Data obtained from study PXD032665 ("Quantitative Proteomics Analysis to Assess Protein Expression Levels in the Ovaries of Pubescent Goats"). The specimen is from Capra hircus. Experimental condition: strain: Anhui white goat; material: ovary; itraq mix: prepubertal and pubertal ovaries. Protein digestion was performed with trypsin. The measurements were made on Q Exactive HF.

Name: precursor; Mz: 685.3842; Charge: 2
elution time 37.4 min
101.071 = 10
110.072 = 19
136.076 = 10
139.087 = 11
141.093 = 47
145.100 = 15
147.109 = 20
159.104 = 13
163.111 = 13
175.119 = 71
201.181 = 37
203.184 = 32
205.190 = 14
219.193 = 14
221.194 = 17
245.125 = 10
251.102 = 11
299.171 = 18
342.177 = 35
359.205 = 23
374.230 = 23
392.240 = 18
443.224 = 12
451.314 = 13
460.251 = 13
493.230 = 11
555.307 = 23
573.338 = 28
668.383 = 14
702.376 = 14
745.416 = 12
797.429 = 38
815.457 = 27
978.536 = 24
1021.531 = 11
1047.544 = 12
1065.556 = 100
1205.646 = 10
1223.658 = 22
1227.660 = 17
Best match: [iTRAQ8plex]-SYLEITPSR [0.99]
Modified residues: an iTRAQ 8-plex tag on the N-terminus; Formula: C54[13C]7H100N15[15N]O19; Calculated mass: 1368.7556 Da; Bond coverage: 7 of 8; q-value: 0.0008; Neutral mass: 1368.754 Da; Order not shown by the fragments: P7-S8
Interpreted peaks:
175.119  y1
359.205  y3
460.251  y4
573.338  y5
702.376  y6
815.457  y7
978.536  y8
392.240  b1
555.307  b2
668.383  b3
797.429  b4
245.125  y2-NH3
342.177  y3-NH3
443.224  y4-NH3
136.076  imm(Y)